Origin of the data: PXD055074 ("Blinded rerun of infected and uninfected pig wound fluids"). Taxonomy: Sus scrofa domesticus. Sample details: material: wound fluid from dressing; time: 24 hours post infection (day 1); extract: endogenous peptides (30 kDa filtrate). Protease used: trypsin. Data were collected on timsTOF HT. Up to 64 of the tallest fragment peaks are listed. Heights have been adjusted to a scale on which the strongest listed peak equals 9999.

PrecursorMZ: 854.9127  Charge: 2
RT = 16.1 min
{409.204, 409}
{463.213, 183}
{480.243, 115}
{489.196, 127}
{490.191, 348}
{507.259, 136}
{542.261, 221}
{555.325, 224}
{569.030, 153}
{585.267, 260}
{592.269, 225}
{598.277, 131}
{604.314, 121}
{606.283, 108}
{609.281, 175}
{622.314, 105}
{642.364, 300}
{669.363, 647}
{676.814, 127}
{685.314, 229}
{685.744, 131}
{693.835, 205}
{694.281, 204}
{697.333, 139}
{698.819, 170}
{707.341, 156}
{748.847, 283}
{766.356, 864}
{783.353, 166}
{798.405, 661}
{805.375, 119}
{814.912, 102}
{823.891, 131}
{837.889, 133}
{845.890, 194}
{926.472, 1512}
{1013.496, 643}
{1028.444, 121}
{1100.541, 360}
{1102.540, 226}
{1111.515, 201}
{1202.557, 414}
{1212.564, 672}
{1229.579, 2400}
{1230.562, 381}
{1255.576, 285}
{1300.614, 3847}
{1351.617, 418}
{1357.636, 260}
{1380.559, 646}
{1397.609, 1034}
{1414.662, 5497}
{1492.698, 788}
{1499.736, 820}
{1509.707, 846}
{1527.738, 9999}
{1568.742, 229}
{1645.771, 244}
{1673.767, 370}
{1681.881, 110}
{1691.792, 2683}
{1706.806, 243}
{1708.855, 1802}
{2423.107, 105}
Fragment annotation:
409.20  y3 +NLY
480.24  y4 +A
609.28  y5 +E
783.35  y7 +SS
555.33  b5
669.36  b6 +N
798.41  b7 +E
926.47  b8 +Q
1013.50  b9 +S
507.26  b9(2+)
1100.54  b10 +S
1229.58  b11 +E
1300.61  b12 +A
1414.66  b13 +N
1527.74  b14 +L
463.21  y4-NH3
592.27  y5-NH3
542.26  b10-NH3(2+)
1212.56  b11-NH3
606.28  b11-H2O(2+)
1397.61  b13-NH3
698.82  b13-H2O(2+)
1509.71  b14-H2O
1499.74  a14
845.89  p-H2O(2+)
Top hit: AVDRLNEQSSEANLY, 99%
Molecular formula: C71H113N21O28
Monoisotopic mass: 1707.8064 Da
Precursor mass error: +2.6 ppm
Cleavages seen: 10 of 14
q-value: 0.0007
Neutral mass: 1707.811 Da
Peptide ends: one end was not made by the enzyme